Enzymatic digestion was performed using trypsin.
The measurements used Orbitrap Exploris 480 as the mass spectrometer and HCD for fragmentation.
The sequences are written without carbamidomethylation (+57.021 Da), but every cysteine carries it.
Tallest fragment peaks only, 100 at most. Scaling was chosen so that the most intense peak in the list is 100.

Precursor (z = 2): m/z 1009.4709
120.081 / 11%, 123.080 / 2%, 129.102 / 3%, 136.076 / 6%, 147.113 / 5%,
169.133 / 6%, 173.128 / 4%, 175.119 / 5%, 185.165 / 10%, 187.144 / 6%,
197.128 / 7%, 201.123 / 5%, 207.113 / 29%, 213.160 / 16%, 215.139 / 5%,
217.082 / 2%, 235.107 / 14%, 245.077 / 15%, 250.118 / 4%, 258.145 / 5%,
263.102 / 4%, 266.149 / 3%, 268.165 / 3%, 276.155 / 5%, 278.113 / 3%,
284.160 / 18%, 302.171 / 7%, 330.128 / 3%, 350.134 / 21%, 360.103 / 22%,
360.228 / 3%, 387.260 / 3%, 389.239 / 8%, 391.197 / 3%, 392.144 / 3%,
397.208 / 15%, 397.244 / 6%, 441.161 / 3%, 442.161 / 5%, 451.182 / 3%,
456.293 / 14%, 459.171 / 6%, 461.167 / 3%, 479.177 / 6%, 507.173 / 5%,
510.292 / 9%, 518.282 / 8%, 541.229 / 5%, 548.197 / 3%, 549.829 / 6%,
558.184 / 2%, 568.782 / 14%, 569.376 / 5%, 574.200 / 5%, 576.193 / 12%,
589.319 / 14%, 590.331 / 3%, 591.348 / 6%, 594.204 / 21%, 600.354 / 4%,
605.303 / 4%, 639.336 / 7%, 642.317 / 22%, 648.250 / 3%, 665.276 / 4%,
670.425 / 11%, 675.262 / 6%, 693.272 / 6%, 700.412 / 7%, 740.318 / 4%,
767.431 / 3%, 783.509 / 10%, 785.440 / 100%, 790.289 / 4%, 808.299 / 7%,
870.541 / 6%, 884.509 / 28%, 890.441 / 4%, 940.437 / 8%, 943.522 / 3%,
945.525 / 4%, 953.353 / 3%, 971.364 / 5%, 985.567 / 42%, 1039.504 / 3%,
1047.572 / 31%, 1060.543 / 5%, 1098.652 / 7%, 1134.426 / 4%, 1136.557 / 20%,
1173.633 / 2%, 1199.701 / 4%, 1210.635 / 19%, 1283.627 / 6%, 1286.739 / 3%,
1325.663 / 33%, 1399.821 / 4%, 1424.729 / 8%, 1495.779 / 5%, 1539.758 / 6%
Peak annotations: y(1) = 147.113, y(2) = 276.155, y(3) = 389.239, y(4) = 518.282, y(5) = 589.319, y(7) = 785.440, y(8) = 884.509, y(9) = 1047.572, y(10) = 1210.635, y(11) = 1325.663, y(12) = 1424.729, y(13) = 1539.758, b(2) = 235.107, b(3) = 350.134, b(4) = 479.177, b(5) = 594.204, b(6) = 693.272, b(7) = 808.299, b(8) = 971.364, b(9) = 1134.426, y(1)-H2O = 129.102, y(2)-H2O = 258.145, y(7)-H2O = 767.431, b(4)-H2O = 461.167, b(5)-H2O = 576.193, b(6)-H2O = 675.262, b(7)-H2O = 790.289, b(8)-H2O = 953.353, a(2) = 207.113, a(4) = 451.182, a(6) = 665.276, int VP-CO = 169.133, int VP = 197.128, int DE-CO = 217.082, int DE = 245.077, int FD = 263.102, int PVA = 268.165, int DVD = 330.128, int DED = 360.103, int FDE = 392.144, int PVAE = 397.208, int DYY = 442.161, int DEDV = 459.171, int FDED = 507.173, int PVAEI = 510.292, int VDYY = 541.229, int PVAEIE = 639.336, F immonium = 120.081, Y immonium = 136.076
Best hit: SFDEDVDYYVPVAEIEK
Conf.: 99%
Modifications: none; Molecular formula: C92H132N18O33; Monoisotopic mass: 2016.9204 Da; Mass error: +3.4 ppm; Cleavages seen: 14 of 16; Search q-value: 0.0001; Observed mass: 2016.927 Da; Order not shown by the fragments: S1-F2, P11-V12